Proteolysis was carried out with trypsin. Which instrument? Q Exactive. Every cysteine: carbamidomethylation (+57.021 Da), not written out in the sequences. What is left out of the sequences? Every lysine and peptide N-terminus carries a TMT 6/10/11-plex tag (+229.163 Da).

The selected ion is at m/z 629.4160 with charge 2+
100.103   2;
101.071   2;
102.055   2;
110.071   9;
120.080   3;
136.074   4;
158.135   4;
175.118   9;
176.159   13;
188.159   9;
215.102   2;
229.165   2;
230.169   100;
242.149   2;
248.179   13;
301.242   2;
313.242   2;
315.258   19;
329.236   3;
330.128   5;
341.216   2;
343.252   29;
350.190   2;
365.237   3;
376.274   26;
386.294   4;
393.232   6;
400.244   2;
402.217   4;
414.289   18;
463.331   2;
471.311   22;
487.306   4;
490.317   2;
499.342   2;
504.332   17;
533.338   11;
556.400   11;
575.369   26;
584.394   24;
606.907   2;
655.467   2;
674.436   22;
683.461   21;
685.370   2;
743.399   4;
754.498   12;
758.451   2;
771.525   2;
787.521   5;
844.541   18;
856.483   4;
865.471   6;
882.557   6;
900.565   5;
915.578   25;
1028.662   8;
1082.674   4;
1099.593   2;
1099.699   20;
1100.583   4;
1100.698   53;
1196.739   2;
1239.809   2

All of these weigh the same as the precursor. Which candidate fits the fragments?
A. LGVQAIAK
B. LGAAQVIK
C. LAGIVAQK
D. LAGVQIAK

C, which is LAGIVAQK.

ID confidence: very strong
Marked peaks: 376.274 [y1]; 504.332 [y2]; 575.369 [y3]; 674.436 [y4]; 787.521 [y5]; 844.541 [y6]; 915.578 [y7]; 343.252 [b1]; 414.289 [b2]; 471.311 [b3]; 584.394 [b4]; 683.461 [b5]; 754.498 [b6]; 882.557 [b7]; 487.306 [y2-NH3]; 315.258 [a1]; 386.294 [a2]; 556.400 [a4]; 655.467 [a5]; 242.149 [AGI internal]; 341.216 [AGIV internal]; 101.071 [immonium Q]; 230.169 [tag ion]